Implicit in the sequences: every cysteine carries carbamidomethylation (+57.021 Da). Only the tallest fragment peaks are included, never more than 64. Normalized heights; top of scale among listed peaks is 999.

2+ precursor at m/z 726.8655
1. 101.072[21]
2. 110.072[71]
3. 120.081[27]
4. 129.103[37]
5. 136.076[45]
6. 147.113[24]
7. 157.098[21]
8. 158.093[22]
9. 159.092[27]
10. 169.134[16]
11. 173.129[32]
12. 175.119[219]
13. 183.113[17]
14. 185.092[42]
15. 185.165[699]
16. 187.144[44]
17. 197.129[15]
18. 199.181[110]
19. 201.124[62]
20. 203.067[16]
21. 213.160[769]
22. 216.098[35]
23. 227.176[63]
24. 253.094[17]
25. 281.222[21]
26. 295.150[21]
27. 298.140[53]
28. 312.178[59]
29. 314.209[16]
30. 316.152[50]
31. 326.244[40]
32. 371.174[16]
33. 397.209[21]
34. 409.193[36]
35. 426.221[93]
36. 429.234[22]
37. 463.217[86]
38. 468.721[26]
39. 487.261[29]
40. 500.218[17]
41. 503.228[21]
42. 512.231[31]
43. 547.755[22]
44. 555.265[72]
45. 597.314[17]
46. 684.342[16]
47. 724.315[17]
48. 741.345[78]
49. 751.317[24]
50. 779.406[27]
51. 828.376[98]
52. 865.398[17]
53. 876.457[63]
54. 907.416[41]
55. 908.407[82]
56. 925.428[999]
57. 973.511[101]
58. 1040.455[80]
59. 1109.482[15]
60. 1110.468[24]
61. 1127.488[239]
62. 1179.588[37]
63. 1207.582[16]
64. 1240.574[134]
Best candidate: VLISDPSWENHR
Estimated probability: 0.99
Alternative assignments: none in contention
Mods: none
Mass error: +0.5 ppm
Share of listed intensity explained: 86%
Cleavages seen: 10 of 11
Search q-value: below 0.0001
Protein's organism: Bordetella bronchiseptica
Precursor neutral mass: 1451.716 Da
Order not shown by the fragments: V1-L2
Ions assigned: 110.072 -> imm H, 157.098 -> internal PS-CO, 158.093 -> y1-NH3, 159.092 -> imm W, 173.129 -> internal IS-CO, 175.119 -> y1, 183.113 -> internal IS-H2O, 185.092 -> internal PS, 185.165 -> a2, 199.181 -> internal LI-CO, 201.124 -> internal IS, 203.067 -> internal SD, 213.160 -> b2, 227.176 -> internal LI, 295.150 -> y2-NH3, 298.140 -> internal ISD-H2O, 312.178 -> y2, 314.209 -> internal LIS, 316.152 -> internal ISD, 326.244 -> b3, 371.174 -> internal PSW, 409.193 -> y3-NH3, 426.221 -> y3, 429.234 -> internal LISD, 463.217 -> y7++, 500.218 -> internal PSWE, 555.265 -> y4, 724.315 -> y5-NH3, 741.345 -> y5, 751.317 -> internal PSWENH, 828.376 -> y6, 907.416 -> y7-H2O, 908.407 -> y7-NH3, 925.428 -> y7, 1040.455 -> y8, 1109.482 -> y9-H2O, 1110.468 -> y9-NH3, 1127.488 -> y9, 1240.574 -> y10

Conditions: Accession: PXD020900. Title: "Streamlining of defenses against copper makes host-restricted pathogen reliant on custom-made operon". Organism(s): Bordetella bronchiseptica. Experimental condition: material: cells; medium: Stainer-Scholte medium. The digestion used trypsin. The mass spectrometer used for acquisition was Q Exactive.